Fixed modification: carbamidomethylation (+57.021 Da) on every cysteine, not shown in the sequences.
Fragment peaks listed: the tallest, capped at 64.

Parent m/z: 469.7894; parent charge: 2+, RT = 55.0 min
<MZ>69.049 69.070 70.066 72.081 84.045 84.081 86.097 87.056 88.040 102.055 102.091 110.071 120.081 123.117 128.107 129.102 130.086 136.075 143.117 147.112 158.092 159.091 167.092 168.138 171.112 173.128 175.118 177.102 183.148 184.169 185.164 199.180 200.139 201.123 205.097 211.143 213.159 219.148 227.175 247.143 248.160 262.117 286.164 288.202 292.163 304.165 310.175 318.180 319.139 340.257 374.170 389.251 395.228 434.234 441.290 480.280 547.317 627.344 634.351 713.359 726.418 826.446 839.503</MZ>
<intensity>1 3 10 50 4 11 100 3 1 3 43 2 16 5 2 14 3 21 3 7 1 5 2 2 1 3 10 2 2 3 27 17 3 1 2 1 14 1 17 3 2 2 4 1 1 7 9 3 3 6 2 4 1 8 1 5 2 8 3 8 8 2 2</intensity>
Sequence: VLVFGLYK
Est. probability: 0.99
Not ruled out: none close
Modified residues: none | Chemical formula: C48H75N9O10 | Precursor mass error: +0.6 ppm | Intensity explained: 62% | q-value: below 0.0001 | From protein: RNA helicase (PTTT1_LOCUS46609, A0A8J9SVH6) | Position in protein: 251-258 | Species: Phaeodactylum tricornutum
Annotation: immonium V (72.08), immonium K-NH3 (84.08), immonium L/I (86.10), immonium F (120.08), y1-H2O (129.10), y1-NH3 (130.09), immonium Y (136.08), GL-CO internal (143.12), y1 (147.11), GL internal (171.11), FG-CO internal (177.10), a2 (185.16), FG internal (205.10), b2 (213.16), VF-CO internal (219.15), VF internal (247.14), y2-H2O (292.16), VFG internal (304.17), y2 (310.18), FGL internal (318.18), y4 (480.28), y5 (627.34), y6 (726.42), y7 (839.50)

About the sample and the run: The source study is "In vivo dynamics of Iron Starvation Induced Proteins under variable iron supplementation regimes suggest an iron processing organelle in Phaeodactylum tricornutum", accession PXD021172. Sample: Phaeodactylum tricornutum. Conditions of this sample: material: cells. The proteins had been digested by trypsin. The instrument in this experiment was Q Exactive Plus.